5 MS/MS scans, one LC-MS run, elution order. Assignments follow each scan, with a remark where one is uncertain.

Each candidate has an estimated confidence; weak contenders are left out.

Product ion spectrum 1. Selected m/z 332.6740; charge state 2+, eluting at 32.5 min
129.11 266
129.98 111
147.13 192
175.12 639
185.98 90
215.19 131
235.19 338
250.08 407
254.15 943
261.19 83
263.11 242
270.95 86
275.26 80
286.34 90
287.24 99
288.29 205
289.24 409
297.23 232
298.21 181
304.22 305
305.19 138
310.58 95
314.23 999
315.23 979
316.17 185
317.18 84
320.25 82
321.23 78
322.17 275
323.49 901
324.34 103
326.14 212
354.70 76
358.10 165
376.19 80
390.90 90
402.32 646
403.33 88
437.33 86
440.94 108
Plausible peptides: no confident match
Measured neutral mass: 663.333 Da

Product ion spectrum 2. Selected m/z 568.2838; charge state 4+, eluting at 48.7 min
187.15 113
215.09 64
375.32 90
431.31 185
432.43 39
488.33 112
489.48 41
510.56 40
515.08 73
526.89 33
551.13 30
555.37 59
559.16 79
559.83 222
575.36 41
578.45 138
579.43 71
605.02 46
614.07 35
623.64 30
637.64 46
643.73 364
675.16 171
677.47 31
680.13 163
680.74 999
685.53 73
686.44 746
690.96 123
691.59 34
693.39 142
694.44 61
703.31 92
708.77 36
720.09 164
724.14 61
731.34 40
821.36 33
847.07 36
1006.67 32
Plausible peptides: unknown
Measured neutral mass: 2269.106 Da

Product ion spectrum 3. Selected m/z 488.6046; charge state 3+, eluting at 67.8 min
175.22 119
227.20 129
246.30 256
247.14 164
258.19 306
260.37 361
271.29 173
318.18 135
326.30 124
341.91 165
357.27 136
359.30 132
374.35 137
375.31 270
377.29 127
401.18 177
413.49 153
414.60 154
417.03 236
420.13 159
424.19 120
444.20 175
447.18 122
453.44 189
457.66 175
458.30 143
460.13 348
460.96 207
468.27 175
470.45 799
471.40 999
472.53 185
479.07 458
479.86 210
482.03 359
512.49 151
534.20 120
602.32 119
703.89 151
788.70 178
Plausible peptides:
#1 IADSDLTLDFLLK: 0.30
#2 QFVLEANQVIFR: 0.10
#3 another sequence or form: 0.60
More than one sequence is compatible with the scan.
Measured neutral mass: 1462.792 Da
Fragment annotation for the leading candidate:
175.22 119 ?
227.20 129 ?
246.30 256 ?
247.14 164 ?
258.19 306 ?
260.37 361 y2
271.29 173 ?
318.18 135 y5^2+
326.30 124 ?
341.91 165 ?
357.27 136 ?
359.30 132 ?
374.35 137 ?
375.31 270 ?
377.29 127 ?
401.18 177 ?
413.49 153 ?
414.60 154 ?
417.03 236 ?
420.13 159 ?
424.19 120 ?
444.20 175 ?
447.18 122 ?
453.44 189 ?
457.66 175 ?
458.30 143 ?
460.13 348 ?
460.96 207 ?
468.27 175 ?
470.45 799 ?
471.40 999 ?
472.53 185 ?
479.07 458 ?
479.86 210 ?
482.03 359 y8^2+
512.49 151 ?
534.20 120 ?
602.32 119 ?
703.89 151 ?
788.70 178 ?

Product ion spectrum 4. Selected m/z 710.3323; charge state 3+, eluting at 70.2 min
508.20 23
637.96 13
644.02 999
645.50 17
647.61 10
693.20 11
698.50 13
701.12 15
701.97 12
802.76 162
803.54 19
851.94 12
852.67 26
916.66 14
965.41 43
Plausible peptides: no confident match
Measured neutral mass: 2127.975 Da

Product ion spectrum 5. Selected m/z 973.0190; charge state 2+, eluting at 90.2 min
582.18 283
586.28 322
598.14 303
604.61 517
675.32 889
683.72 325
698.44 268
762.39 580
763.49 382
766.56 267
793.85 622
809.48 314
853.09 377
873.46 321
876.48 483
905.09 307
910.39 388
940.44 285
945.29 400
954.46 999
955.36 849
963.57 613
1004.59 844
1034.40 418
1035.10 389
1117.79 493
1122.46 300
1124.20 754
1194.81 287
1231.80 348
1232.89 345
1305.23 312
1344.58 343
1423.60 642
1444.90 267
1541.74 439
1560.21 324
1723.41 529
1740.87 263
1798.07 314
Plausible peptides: no peptide assigned
Measured neutral mass: 1944.023 Da

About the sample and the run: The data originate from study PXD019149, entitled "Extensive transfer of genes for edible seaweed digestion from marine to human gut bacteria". Organism of origin: Bacteroides thetaiotaomicron. The sample: strain: 3731. Proteins were proteolysed with trypsin. Acquisition details: instrument LTQ Orbitrap Classic, fragmentation CID. Fragment masses are of low resolution, good to about 0.5 m/z.